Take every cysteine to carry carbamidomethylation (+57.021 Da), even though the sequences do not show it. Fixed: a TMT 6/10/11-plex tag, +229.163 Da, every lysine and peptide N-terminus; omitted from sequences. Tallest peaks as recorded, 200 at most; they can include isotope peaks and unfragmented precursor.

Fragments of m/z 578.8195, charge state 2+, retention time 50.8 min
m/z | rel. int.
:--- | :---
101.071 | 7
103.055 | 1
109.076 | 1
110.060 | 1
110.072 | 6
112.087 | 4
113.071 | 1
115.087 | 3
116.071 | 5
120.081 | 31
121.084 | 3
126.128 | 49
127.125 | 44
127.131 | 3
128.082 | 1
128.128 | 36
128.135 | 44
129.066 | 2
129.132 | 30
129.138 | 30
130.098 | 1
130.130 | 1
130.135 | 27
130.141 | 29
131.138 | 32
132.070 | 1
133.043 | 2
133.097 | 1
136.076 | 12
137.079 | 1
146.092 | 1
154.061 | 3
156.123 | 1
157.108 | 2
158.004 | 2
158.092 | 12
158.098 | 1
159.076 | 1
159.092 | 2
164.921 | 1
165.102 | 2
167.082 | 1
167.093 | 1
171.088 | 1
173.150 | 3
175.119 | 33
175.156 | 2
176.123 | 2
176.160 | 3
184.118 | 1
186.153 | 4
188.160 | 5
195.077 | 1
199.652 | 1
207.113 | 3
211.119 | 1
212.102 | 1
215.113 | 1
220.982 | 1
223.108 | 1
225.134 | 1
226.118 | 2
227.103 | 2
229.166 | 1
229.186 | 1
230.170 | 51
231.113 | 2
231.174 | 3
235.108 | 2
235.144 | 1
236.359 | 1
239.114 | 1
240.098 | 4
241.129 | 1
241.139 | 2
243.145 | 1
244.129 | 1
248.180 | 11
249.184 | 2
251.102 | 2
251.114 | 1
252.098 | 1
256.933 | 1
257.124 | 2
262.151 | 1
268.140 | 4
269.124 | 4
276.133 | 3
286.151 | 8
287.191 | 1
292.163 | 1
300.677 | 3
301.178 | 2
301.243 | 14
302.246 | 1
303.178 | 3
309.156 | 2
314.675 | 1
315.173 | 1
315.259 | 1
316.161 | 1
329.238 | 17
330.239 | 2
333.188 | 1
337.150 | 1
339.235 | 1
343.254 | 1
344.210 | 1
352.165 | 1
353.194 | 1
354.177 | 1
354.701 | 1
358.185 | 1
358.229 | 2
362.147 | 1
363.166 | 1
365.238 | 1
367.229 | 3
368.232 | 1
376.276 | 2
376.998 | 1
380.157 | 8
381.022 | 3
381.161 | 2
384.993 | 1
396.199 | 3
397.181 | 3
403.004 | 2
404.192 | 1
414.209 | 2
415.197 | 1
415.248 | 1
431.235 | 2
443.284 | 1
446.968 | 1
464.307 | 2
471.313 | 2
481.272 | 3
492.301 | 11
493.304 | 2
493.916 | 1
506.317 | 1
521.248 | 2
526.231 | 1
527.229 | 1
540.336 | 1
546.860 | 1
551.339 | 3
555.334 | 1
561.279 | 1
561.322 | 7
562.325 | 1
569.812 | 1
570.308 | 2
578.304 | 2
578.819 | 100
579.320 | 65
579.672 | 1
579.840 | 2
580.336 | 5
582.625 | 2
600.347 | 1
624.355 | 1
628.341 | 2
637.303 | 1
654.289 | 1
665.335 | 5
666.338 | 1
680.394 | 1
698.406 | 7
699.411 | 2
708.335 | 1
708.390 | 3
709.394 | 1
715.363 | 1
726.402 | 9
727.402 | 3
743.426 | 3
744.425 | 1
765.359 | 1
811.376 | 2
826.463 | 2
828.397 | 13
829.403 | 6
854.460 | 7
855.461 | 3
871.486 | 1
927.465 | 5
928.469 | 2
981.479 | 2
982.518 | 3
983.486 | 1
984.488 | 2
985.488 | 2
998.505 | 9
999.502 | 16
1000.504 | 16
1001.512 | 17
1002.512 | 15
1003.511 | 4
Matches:
- VYSFQQR, strong
PTMs: only the fixed ones | Formula: C50[13C]4H82N13[15N]O14 | Mass error: +0.4 ppm | Cleavages seen: 5 of 6 | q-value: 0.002 | Taxon: Mus musculus | Observed mass: 1155.624 Da | Order taken from the database: S3-F4
Ion assignments:
175.119 y1 +R
303.178 y2 +Q
431.235 y3 +Q
665.335 y5 +SF
828.397 y6 +Y
329.238 b1 +V
492.301 b2 +Y
726.402 b4 +SF
854.460 b5 +Q
982.518 b6 +Q
157.108 y1-H2O
158.092 y1-NH3
286.151 y2-NH3
414.209 y3-NH3
561.279 y4-NH3
811.376 y6-NH3
561.322 b3-H2O
708.390 b4-H2O
301.243 a1
464.307 a2
551.339 a3
698.406 a4
826.463 a5
569.812 prec-H2O^2
570.308 prec-NH3^2
578.819 prec^2
207.113 internal SF-CO
223.108 internal YS-CO
235.108 internal SF
251.102 internal YS
257.124 internal QQ
276.133 internal FQ
363.166 internal SFQ
404.192 internal FQQ
526.231 internal YSFQ
101.071 immonium Q
112.087 immonium R-NH3
120.081 immonium F
136.076 immonium Y
230.170 whole tag
126.128 reporter ion
127.125 reporter ion
127.131 reporter ion
128.128 reporter ion
128.135 reporter ion
129.132 reporter ion
129.138 reporter ion
130.130 reporter ion
130.135 reporter ion
130.141 reporter ion
131.138 reporter ion
121.084 immonium F 13C
137.079 immonium Y 13C
176.123 y1 13C
231.174 whole tag 13C
302.246 a1 13C
330.239 b1 13C
493.304 b2 13C
562.325 b3-H2O 13C
579.320 prec^2 13C
666.338 y5 13C
699.411 a4 13C
709.394 b4-H2O 13C
727.402 b4 13C
829.403 y6 13C
855.461 b5 13C

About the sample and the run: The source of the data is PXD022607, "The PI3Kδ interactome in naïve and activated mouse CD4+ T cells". This sample is of Mus musculus origin. Recorded for this sample: material: CD4+ T cell blasts; extract: streptavidin affinity purification; mixed: p110δ-AviTag vs control pull-down, unstimulated vs TCR-stimulated. Enzymatic digestion was performed using trypsin. Data were collected with HCD fragmentation on Q Exactive Plus.